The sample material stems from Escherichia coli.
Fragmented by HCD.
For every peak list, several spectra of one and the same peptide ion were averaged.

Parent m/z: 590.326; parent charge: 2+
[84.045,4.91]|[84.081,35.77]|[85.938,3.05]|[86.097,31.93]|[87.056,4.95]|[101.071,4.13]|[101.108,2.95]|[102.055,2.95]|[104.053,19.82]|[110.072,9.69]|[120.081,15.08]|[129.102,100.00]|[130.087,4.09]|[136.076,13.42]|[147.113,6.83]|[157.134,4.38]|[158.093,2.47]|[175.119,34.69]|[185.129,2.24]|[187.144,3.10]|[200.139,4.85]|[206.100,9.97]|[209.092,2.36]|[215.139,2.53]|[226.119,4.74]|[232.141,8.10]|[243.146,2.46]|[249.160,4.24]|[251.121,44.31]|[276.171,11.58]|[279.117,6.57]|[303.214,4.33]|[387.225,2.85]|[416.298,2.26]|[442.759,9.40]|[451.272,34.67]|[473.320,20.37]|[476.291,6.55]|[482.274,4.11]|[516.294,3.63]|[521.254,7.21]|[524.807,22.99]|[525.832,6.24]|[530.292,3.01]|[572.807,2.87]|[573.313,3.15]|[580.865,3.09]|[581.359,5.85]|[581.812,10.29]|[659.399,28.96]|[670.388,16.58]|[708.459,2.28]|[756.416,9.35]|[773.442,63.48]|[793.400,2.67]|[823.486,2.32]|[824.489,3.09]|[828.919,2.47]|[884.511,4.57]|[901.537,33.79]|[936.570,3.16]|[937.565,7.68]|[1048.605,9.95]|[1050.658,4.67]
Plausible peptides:
* MFKNWGLKR, 99%
Chemical formula: C55H86N16O11S; Species: Escherichia coli
Annotation:
773.442 y_6
251.121 a_2
84.081 immonium K-NH3
175.119 y_1
451.272 y_7²⁺
901.537 y_7
86.097 immonium L/I
659.399 y_5
524.807 y_8²⁺
473.320 y_4
104.053 immonium M
120.081 immonium F
276.171 internal-FK
581.812 p-NH3²⁺
1048.605 y_8
442.759 y_7-NH3²⁺
756.416 y_6-NH3
521.254 b_4
279.117 b_2
87.056 immonium N
884.511 y_7-NH3
303.214 y_2
516.294 y_8-NH3²⁺
101.108 immonium K
387.225 y_6²⁺
158.093 y_1-NH3
243.146 internal-KN
416.298 y_3